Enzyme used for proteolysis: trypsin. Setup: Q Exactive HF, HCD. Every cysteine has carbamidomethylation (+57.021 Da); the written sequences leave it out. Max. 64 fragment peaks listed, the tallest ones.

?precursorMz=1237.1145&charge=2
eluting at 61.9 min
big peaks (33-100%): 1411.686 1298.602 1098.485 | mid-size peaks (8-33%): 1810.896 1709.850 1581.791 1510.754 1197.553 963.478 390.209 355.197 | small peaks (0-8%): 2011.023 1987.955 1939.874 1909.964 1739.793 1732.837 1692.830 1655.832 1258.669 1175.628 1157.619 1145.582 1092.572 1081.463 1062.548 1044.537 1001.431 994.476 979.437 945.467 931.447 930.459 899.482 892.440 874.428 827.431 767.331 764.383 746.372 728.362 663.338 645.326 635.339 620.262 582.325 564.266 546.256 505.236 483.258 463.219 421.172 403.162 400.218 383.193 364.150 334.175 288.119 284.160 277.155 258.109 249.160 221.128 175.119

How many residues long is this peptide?
22 residues.

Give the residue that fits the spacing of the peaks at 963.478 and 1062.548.
The spacing comes out at 99.070. That corresponds to valine (V), residue mass 99.068.

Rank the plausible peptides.
YLGETVTQAVITVPAYFN(deam)DSQR
Match probability: 0.99

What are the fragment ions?
175.119: y1, 249.160: a2, 277.155: b2, 288.119: internal GET, 334.175: b3, 390.209: y3, 400.218: internal VTQA, 463.219: b4, 505.236: y4, 546.256: b5-18, 564.266: b5, 620.262: y5, 635.339: a6, 645.326: b6-18, 663.338: b6, 746.372: b7-18, 764.383: b7, 767.331: y6, 874.428: b8-18, 892.440: b8, 945.467: b9-18, 963.478: b9, 1001.431: y8, 1044.537: b10-18, 1062.548: b10, 1081.463: y9-17, 1098.485: y9, 1157.619: b11-18, 1175.628: b11, 1197.553: y10, 1258.669: b12-18, 1298.602: y11, 1411.686: y12, 1510.754: y13, 1581.791: y14, 1692.830: y15-17, 1709.850: y15, 1810.896: y16, 1909.964: y17, 2011.023: y18